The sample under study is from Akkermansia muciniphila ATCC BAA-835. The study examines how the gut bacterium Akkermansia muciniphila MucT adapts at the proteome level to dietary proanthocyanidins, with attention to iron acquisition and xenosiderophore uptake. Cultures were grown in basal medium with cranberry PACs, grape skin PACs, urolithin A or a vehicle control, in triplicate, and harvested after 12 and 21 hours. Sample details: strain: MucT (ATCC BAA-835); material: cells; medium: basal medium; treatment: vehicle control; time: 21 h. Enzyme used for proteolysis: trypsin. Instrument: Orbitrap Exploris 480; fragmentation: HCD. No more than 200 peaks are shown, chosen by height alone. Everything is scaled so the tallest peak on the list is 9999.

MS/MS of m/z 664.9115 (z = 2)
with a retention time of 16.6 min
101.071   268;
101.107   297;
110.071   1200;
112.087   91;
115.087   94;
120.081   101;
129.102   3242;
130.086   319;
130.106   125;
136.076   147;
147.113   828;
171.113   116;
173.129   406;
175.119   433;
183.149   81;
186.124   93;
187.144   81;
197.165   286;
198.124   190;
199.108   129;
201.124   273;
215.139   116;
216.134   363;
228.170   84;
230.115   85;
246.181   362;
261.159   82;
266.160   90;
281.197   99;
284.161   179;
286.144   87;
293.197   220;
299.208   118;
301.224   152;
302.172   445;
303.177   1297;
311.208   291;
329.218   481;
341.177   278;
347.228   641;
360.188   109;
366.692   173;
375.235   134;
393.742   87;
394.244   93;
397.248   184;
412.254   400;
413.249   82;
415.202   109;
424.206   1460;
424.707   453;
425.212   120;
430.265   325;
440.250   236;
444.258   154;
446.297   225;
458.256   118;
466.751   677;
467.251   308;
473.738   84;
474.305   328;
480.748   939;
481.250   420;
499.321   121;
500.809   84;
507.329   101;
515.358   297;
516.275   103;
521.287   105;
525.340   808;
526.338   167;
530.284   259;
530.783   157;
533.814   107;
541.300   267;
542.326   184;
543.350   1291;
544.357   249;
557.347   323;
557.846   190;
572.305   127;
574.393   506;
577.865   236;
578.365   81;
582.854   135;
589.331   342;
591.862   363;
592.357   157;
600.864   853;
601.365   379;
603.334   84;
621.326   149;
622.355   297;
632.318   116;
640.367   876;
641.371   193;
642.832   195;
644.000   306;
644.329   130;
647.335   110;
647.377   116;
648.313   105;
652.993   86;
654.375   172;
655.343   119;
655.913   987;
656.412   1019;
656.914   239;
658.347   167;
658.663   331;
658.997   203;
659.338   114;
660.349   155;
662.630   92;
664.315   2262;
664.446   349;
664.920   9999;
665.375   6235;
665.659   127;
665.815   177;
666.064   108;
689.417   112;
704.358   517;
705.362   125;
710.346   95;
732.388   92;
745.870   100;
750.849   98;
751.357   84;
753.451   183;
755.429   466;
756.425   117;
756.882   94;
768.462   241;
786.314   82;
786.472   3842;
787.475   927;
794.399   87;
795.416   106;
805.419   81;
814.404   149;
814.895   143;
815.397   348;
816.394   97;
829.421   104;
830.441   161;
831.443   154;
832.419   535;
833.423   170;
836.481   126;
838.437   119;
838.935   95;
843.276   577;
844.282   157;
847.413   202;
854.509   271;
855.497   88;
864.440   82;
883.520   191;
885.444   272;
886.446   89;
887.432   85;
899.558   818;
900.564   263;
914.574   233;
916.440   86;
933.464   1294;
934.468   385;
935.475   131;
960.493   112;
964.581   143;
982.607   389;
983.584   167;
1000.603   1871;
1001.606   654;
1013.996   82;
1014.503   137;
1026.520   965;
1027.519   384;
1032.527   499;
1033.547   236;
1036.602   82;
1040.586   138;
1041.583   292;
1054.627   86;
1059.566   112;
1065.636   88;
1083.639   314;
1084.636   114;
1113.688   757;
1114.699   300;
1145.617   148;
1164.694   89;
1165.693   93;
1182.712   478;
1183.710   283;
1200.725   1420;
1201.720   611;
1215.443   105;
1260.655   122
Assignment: KSITLPDKVTVK - confident, 99%
Mods: none
Molecular formula: C60H109N15O18
Calculated monoisotopic mass: 1327.8075 Da
Explained intensity: 39%
From protein: Large ribosomal subunit protein uL6 (rplF, B2UQM5)
Residues: 7-18
Observed mass: 1327.808 Da
Order not fixed by the main ion series: none
Fragment ions: a1 = 101.11; y1-H2O = 129.10; y1-NH3 = 130.09; y1-H2O iso1 = 130.11; y1 = 147.11; internal-SI-CO = 173.13; internal-IT-CO = 187.14; b2-H2O = 198.12; b2-NH3 = 199.11; internal-SI = 201.12; internal-IT = 215.14; b2 = 216.13; y2-H2O = 228.17; y2 = 246.18; internal-SIT-H2O = 284.16; a3 = 301.22; internal-SIT = 302.17; b3-H2O = 311.21; b3 = 329.22; y3 = 347.23; y7++ = 393.74; b4-H2O = 412.25; b4 = 430.27; internal-PDKV = 440.25; y4 = 446.30; y9++ = 500.81; a5 = 515.36; b5-H2O = 525.34; b10-NH3++ = 533.81; internal-PDKVT = 541.30; b10++ = 542.33; b5 = 543.35; b5 iso1 = 544.36; y10++ = 557.35; y10++ iso1 = 557.85; y5 = 574.39; b11-H2O++ = 582.85; b11++ = 591.86; y11++ = 600.86; y11++ iso1 = 601.37; internal-PDKVTV = 640.37; internal-PDKVTV iso1 = 641.37; y6 = 689.42; b7 = 755.43; y7-H2O = 768.46; y7 = 786.47; y7 iso1 = 787.48; b8 = 883.52; y8 = 899.56; y8 iso1 = 900.56; b9-H2O = 964.58; y9-NH3 = 983.58; y9 = 1000.60; y9 iso1 = 1001.61; b10-H2O = 1065.64; b10 = 1083.64; b10 iso1 = 1084.64; y10 = 1113.69; y10 iso1 = 1114.70; b11-H2O = 1164.69; b11-NH3 = 1165.69; b11 = 1182.71; b11 iso1 = 1183.71; y11 = 1200.73; y11 iso1 = 1201.72